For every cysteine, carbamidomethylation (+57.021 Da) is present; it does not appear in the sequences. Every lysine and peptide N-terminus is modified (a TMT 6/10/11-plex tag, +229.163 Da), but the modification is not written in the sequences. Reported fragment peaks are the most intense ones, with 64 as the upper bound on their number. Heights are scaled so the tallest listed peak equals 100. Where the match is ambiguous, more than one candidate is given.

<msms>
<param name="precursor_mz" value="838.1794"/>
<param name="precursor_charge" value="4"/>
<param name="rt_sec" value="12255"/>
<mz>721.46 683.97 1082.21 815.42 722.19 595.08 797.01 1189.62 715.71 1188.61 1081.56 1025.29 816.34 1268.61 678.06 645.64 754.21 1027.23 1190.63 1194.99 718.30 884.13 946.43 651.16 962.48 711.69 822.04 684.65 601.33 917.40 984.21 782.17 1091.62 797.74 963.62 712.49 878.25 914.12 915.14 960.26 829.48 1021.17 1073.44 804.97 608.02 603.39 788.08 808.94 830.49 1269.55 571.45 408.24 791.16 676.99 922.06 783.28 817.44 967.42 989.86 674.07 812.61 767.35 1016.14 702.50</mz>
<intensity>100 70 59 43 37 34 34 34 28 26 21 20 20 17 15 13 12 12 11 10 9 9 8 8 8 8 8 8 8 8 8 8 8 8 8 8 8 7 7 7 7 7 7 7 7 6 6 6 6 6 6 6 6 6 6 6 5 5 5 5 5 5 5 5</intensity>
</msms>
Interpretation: AYHTPDCGKQGFIDLPEFPFGLEPR
Est. probability: 99%
Alternatives: none found
Modifications: only the fixed ones | Monoisotopic mass: 3348.7007 Da | Intensity explained: 54% | Bond coverage: 13 of 24 | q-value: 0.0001 | Precursor neutral mass: 3348.688 Da | Termini: one end was not made by the enzyme
Assigned peaks: 571.45 is y5, 718.30 is y6 +F, 815.42 is y7 +P, 408.24 is y7++, 962.48 is y8 +F, 1091.62 is y9 +E, 1188.61 is y10 +P, 595.08 is y10++, 601.33 is b3 +AYH, 702.50 is b4 +T, 808.94 is b10++, 967.42 is b13++ +GFI, 645.64 is b13+++, 1025.29 is b14++ +D, 683.97 is b14+++, 1081.56 is b15++ +L, 721.46 is b15+++, 1194.99 is b17++ +PE, 797.01 is b17+++, 1268.61 is b18++ +F, 946.43 is b21+++ +PFG, 1027.23 is b23+++ +LE, 816.34 is y7 13C

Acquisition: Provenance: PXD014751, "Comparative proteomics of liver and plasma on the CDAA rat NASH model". Sample source (organism): Rattus norvegicus. Proteins were proteolysed with trypsin. The mass spectrometer used was Orbitrap Fusion Lumos, with CID as the fragmentation method. Low-resolution MS/MS; allow 0.5 m/z on fragment masses.